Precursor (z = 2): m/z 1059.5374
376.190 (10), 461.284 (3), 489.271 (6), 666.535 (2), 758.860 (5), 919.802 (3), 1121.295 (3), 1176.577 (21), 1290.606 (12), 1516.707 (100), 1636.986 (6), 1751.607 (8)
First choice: FLDLLPENPSGGLVTW(diox)DGR
Probability correct: 0.35
Observed mass: 2117.060 Da
Fragment annotation: y14 1516.707; y11 1176.577; y12 1290.606; b3 376.190; b4 489.271; y14++ 758.860

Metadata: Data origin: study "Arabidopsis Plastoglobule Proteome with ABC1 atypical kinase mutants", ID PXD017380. Source organism: Arabidopsis thaliana. Conditions of this sample: strain: Col-0; time: 2.5 weeks growth; medium: soil, 16 hour photoperiod. The proteins underwent trypsin digestion. The instrument in this experiment was Q Exactive.